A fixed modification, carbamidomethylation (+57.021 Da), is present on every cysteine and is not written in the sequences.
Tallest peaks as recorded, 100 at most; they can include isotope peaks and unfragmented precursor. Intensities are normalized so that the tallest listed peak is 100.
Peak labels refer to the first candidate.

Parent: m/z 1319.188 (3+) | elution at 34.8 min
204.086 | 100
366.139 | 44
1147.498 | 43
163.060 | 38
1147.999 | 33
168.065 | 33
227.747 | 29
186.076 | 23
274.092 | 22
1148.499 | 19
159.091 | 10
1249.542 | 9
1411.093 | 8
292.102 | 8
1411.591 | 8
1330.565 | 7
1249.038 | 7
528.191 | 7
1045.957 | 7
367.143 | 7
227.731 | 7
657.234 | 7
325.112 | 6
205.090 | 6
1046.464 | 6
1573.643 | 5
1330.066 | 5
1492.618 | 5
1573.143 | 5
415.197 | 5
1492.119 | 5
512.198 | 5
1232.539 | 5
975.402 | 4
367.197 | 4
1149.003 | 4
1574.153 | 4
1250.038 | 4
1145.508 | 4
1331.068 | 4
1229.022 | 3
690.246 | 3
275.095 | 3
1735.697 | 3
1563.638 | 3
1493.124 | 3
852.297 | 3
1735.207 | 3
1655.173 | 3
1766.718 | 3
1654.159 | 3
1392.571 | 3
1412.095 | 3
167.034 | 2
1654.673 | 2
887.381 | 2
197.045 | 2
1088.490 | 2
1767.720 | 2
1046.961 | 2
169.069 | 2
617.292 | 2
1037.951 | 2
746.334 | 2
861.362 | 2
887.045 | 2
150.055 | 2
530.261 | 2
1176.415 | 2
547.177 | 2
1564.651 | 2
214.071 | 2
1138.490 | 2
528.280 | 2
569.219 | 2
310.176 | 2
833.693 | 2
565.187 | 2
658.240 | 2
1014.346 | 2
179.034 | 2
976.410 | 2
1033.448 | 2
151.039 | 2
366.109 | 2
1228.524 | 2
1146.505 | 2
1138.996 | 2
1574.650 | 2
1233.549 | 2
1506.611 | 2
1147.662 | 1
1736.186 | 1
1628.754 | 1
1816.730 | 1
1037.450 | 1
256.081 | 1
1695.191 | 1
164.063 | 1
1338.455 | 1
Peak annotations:
y2 +YK: 310.18
y3 +G: 367.20
y4 +Y: 530.26
y5 +S: 617.29
y6 +E: 746.33
y7 +D: 861.36
y8 +N: 975.40
y9 +L: 1088.49
y10 +G: 1145.51
y11 +S: 1232.54
y12 +C: 1392.57
y13 +N: 1506.61
y14 +G: 1563.64
b3 +LDW: 415.20
b4 +L: 528.28
HexNAc-2H2O: 168.07
HexNAc-H2O: 186.08
HexNAc: 204.09
HexHexNAc: 366.14
Hex2HexNAc: 528.19
Y3(3+): 887.05
Y0(2+): 1045.96
Y1(2+): 1147.50
Y2(2+): 1249.04
Y3(2+): 1330.07
Y4(2+): 1411.09
Y5(2+): 1492.12
W immonium: 159.09
HexNAc-2H2O iso1: 169.07
HexNAc iso1: 205.09
HexHexNAc iso1: 367.14
Y3(3+) iso1: 887.38
y8 iso1: 976.41
Y0(2+) iso1: 1046.46
Y0(2+) iso2: 1046.96
y10 iso1: 1146.51
Y1(2+) iso1: 1148.00
Y1(2+) iso2: 1148.50
Y1(2+) iso3: 1149.00
y11 iso1: 1233.55
Y2(2+) iso1: 1249.54
Y2(2+) iso2: 1250.04
Y3(2+) iso1: 1330.57
Y3(2+) iso2: 1331.07
Y4(2+) iso1: 1411.59
Y4(2+) iso2: 1412.10
Y5(2+) iso1: 1492.62
Y5(2+) iso2: 1493.12
y14 iso1: 1564.65
Hits: {"LDWLGNCSGLNDESYGYK, glycosylated (about 1865 Da of glycan, composition uncertain)": "good, 90%"}
Measured neutral mass: 3954.542 Da

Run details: The enzyme used for digestion was trypsin. Frag. method: HCD.